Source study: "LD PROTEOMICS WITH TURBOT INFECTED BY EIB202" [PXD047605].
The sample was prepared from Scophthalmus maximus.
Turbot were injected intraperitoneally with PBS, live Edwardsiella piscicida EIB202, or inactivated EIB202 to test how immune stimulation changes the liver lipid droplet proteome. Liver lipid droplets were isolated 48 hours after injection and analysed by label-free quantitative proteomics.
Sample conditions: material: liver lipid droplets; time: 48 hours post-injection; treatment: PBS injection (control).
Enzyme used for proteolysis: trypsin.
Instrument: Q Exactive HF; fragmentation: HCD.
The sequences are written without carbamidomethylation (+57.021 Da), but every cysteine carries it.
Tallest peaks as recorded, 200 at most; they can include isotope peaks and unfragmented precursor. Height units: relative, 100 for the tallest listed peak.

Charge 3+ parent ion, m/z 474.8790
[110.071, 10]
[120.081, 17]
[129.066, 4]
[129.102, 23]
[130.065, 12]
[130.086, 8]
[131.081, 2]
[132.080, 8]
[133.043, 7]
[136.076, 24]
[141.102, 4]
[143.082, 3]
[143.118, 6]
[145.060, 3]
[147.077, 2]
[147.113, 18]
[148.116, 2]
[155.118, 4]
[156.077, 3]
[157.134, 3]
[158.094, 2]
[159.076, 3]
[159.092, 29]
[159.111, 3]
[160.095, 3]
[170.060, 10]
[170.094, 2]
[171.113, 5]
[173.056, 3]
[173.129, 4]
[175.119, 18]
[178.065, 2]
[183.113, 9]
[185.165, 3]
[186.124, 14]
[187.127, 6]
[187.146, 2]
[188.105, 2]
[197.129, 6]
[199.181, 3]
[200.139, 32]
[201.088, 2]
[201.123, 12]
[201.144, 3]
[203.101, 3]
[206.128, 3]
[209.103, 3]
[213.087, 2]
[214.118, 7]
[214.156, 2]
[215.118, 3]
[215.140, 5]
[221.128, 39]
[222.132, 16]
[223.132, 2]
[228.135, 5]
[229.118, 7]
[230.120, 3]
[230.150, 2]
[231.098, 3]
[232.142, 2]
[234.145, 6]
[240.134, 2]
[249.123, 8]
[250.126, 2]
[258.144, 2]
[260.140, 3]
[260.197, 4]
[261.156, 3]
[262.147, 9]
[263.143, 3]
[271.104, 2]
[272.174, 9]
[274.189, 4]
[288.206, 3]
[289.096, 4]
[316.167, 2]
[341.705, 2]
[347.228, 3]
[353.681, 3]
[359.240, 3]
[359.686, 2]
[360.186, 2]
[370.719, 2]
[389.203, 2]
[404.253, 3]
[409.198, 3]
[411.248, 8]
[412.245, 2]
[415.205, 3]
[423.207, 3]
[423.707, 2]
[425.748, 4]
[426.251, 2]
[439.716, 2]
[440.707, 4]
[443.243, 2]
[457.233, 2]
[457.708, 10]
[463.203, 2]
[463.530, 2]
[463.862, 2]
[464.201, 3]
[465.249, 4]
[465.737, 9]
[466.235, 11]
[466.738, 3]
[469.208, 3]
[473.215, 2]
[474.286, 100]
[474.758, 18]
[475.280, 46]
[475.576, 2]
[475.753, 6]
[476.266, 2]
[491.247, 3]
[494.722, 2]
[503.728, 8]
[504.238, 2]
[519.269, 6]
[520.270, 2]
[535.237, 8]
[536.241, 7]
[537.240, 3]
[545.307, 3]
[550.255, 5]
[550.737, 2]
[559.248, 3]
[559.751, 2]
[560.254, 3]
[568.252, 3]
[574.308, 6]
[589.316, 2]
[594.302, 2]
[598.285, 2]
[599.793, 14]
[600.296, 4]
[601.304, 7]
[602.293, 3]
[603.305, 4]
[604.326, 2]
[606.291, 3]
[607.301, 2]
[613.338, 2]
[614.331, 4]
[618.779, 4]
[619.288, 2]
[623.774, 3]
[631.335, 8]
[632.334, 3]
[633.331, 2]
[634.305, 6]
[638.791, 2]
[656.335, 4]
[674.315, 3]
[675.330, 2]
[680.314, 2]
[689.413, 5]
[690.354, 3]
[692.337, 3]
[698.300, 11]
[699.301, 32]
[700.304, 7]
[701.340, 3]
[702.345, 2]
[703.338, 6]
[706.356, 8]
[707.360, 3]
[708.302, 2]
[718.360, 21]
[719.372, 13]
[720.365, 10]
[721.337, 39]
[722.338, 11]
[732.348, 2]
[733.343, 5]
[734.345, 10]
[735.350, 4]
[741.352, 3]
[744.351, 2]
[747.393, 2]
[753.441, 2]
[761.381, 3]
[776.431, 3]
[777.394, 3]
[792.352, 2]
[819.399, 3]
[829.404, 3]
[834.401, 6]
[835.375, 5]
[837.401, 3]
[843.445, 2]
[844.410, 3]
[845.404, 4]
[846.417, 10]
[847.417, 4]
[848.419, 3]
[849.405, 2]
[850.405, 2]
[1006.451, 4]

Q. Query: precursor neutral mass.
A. The m/z less the proton mass (1.00728), all multiplied by 3, is 1421.615 Da.

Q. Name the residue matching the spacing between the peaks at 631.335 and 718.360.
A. Gap 87.025: serine (S), residue mass 87.032.

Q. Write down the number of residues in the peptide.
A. It contains 11 residues.

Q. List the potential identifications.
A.
  WTECQSGYHVR | 0.99

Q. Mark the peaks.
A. immonium W 159.092, immonium Y 136.076, y6 718.360, y1 175.119, y7 846.417, immonium H 110.071, y5 631.335, y3 411.248, y8 2+ 503.728, immonium C(cam) 133.043, y4 574.308, y7 iso1 847.417, y8 1006.451, y2 274.189, y10 2+ 618.779, parent-NH3 3+ 469.208, y7-NH3 2+ 415.205, a2 260.140, y3 2+ 206.128, y9-H2O 2+ 559.248, y5 iso1 632.334, immonium W iso1 160.095, y6-NH3 701.340, y9-H2O 2+ iso2 560.254, y7-NH3 829.404, y9 2+ 568.252, y7 iso2 848.419, y6 2+ 359.686, y1-NH3 158.094, y6-NH3 iso1 702.345, y8-H2O 2+ 494.722, y9-H2O 2+ iso1 559.751, y5 2+ 316.167

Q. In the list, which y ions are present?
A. y1, y2, y3, y4, y5, y6, y7, y8, y9 and y10.